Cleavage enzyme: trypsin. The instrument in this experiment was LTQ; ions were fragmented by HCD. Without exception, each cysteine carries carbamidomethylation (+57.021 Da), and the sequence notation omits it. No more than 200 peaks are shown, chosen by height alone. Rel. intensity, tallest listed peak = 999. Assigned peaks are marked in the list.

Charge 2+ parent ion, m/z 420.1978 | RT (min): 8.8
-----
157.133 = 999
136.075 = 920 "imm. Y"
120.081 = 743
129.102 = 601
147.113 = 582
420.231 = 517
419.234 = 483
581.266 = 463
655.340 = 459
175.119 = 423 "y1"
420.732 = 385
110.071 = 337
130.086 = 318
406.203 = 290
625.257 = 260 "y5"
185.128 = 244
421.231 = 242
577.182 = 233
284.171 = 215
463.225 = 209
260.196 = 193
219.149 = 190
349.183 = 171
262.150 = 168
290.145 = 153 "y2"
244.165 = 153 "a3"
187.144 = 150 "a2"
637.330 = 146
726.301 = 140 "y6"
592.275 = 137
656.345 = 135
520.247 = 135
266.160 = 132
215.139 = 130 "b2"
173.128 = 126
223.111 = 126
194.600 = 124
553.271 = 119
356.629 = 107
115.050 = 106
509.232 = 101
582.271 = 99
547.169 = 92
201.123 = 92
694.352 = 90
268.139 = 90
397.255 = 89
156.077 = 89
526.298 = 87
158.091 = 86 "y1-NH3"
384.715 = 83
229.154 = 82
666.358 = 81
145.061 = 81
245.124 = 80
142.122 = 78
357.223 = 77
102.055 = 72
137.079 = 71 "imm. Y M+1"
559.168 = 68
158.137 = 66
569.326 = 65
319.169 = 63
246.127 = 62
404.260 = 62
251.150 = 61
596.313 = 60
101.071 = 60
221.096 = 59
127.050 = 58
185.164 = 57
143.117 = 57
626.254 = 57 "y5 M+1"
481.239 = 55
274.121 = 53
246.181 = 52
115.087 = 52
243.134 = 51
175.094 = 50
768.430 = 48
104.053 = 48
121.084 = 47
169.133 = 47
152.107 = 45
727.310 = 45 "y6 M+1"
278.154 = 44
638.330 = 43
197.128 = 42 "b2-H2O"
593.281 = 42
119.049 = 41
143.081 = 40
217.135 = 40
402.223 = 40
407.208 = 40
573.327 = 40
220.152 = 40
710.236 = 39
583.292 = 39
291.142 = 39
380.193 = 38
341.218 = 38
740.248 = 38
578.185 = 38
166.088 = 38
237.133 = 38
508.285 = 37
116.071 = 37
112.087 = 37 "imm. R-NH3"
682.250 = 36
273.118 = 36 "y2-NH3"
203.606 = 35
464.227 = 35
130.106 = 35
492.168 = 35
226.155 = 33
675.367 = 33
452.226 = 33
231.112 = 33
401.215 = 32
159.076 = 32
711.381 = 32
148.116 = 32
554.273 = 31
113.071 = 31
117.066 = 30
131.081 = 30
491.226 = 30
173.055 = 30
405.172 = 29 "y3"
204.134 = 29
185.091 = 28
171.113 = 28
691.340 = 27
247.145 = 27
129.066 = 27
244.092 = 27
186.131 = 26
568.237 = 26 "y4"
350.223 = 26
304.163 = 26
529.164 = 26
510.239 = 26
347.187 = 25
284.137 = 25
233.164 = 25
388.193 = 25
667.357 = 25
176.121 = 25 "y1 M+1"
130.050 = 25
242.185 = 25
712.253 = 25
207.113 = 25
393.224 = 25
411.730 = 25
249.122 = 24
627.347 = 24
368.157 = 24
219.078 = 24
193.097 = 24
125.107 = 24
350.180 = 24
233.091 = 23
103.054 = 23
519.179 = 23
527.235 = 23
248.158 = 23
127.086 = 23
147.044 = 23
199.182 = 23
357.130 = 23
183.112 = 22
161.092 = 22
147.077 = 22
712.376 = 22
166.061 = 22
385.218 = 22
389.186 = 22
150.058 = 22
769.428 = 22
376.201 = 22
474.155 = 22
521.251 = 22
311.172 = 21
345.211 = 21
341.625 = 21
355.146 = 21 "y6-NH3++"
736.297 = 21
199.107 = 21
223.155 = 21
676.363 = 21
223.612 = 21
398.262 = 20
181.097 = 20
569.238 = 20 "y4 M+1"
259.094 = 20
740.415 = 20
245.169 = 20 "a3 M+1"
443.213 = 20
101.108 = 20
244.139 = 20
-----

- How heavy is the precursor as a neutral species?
  The value is 838.381 Da, the product of (m/z − 1.00728) and 2.

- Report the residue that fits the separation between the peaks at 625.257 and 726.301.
  A gap of 101.044 fits threonine (T), residue mass 101.048.

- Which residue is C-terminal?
  The residue is arginine (R).

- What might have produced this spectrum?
  LTGYDDR, probability 0.95

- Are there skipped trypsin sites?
  No site was missed.

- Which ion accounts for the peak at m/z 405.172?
  The peak at m/z 405.172 is assigned to y3, which represents the last 3 residues (DDR), charge 1+.

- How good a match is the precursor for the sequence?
  We calculate m/z 420.1983, so the error is -1.2 ppm.

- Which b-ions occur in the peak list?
  b2.